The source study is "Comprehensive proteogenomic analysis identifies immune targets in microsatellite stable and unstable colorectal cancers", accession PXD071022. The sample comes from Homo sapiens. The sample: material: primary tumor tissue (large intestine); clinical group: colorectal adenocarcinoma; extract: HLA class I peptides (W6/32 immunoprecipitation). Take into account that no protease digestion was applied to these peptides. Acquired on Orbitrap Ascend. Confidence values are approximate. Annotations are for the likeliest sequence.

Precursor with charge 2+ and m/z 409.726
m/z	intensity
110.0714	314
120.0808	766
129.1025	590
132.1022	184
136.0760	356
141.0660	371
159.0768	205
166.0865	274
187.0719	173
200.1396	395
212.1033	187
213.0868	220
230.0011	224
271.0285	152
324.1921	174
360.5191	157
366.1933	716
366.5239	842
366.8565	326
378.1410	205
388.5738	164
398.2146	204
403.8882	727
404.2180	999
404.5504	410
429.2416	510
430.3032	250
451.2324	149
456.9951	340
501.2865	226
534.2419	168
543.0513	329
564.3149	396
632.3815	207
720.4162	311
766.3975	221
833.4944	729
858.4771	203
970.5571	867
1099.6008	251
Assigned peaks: [(132.1022, "y1"), (159.0768, "a2"), (187.0719, "b2"), (430.3032, "y4"), (632.3815, "y6")]
What it could be:
* ADAMAKVL [90%]
Mods: none
Matched intensity: 7%
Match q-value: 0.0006
Neutral mass: 817.437 Da